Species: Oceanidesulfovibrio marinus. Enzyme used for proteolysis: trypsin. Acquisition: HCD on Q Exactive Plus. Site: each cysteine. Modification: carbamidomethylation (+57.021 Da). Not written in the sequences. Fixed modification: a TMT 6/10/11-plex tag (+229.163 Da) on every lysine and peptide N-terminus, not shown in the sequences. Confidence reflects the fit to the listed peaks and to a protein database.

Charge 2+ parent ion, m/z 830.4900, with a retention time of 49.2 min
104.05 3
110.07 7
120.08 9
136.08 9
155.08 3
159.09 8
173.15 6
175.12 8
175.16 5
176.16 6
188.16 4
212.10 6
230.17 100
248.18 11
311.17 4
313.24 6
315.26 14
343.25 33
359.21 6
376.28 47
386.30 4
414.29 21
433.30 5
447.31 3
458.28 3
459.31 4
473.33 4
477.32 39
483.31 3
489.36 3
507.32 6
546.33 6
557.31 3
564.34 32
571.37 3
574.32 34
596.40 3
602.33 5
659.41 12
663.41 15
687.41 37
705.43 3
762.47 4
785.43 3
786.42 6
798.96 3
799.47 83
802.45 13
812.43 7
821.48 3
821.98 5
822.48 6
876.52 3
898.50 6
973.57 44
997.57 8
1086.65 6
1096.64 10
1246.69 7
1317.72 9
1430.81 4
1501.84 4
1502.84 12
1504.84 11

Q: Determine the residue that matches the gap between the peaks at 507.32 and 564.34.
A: The distance between the peaks is 57.02, which fits the residue mass of glycine (G), 57.02.

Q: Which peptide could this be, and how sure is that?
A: LACLPNVVGMK
Match confidence: 99%

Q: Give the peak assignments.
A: imm M (104.05), int. PN (212.10), whole tag (230.17), int. PNV (311.17), a1 (315.26), b1 (343.25), y1 (376.28), a2 (386.30), b2 (414.29), y2 (507.32), a3 (546.33), y3 (564.34), b3 (574.32), a4 (659.41), y4 (663.41), b4 (687.41), y5 (762.47), prec-H2O²⁺ (821.48), prec-NH3²⁺ (821.98), prec-NH3²⁺ isotope (822.48), y6 (876.52), b6 (898.50), y7 (973.57), b7 (997.57), y8 (1086.65), b8 (1096.64), y9 (1246.69), y10 (1317.72)

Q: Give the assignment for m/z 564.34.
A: m/z 564.34 is identified as y3, representing the last 3 residues (GMK), charge 1+.

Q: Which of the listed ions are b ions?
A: b1, b2, b3, b4, b6, b7 and b8.

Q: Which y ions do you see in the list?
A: y1, y2, y3, y4, y5, y6, y7, y8, y9 and y10.

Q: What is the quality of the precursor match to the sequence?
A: Using the theoretical m/z of 830.4882, one obtains an error of +2.2 ppm.